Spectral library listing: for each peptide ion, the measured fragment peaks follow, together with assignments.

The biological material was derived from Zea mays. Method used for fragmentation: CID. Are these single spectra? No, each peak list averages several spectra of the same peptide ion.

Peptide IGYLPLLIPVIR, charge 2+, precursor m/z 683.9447
1253.789 3 "y11"
1033.697 6 "y9"
920.616 100 "y8"
823.567 11 "y7"
791.375 3
770.466 5 "b7"
710.483 17 "y6"
657.382 3 "b6"
597.402 12 "y5"
544.304 5 "b5"
517.351 4 "y9^2"
484.316 13 "y4"
467.290 3 "y4-NH3"
460.813 19 "y8^2"
447.253 7 "b4"
419.257 12 "a4"
334.171 28 "b3"
Assignment confidence: near certain

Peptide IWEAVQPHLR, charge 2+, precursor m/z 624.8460
1135.599 9 "y9"
1122.585 12
1120.575 10
1099.588 11
1022.502 14
1007.500 72
990.468 11
971.449 12
951.538 17
949.509 100 "y8"
862.380 10
844.383 17
821.438 72
820.461 40 "y7"
815.388 10
749.435 34 "y6"
748.414 9
736.417 14
734.408 15
730.299 9
701.373 10
660.255 16
650.361 19 "y5"
645.308 10
616.817 11
615.825 55 "precursor-H2O^2"
608.362 18
608.258 19
607.312 15
606.353 30
598.794 13
598.296 11
581.266 14
568.304 11 "y9^2"
560.796 18
559.780 15 "y9-NH3^2"
543.273 25
522.302 28 "y4"
505.271 9 "y4-NH3"
503.206 11
503.181 9
500.235 20 "b4"
498.211 12
479.217 10
472.757 13
459.287 47
459.189 10
425.252 10 "y3"
411.180 36 "b3-H2O"
409.230 11
400.220 9
399.693 12
388.247 11
382.200 11
371.223 16
347.165 9
346.134 15
342.180 15
316.124 10
300.165 10 "b2"
288.192 9 "y2"
225.141 9
214.152 17
196.136 15
Assignment confidence: near certain

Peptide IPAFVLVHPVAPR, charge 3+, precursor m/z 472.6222
1134.673 10 "y10"
987.599 18 "y9"
888.535 25 "y8"
829.504 6
777.442 11
775.448 46 "y7"
773.425 72
676.385 42 "y6"
667.382 10
660.356 9
651.889 5 "y12^2"
645.393 8
644.378 24
642.399 7
627.377 10 "PAFVLV internal"
617.229 5
608.340 6
603.357 23 "y11^2"
573.340 25
567.837 15 "y10^2"
560.301 11
553.202 8
545.333 5
541.327 6
540.335 26
539.856 6
539.321 100 "y5"
528.317 24 "b5"
525.199 7
522.305 6 "y5-NH3"
494.302 6 "y9^2"
488.294 4
486.311 5
456.145 5
450.286 10
442.270 12 "y4"
440.227 6
438.725 5
435.259 19 "y12^3 iso1"
434.926 15 "y12^3"
433.191 5
431.254 5
424.205 5
423.163 5
422.154 5
415.235 17 "PAFV internal"
387.223 5
387.166 6
382.181 9
369.155 5
360.222 9 "FVL internal"
344.210 7
339.200 12
332.217 7
326.135 7
318.180 6 "AFV internal"
288.141 4
270.662 13
265.125 5
259.093 5
244.144 5
220.106 4
219.110 5
185.091 6
Assignment confidence: near certain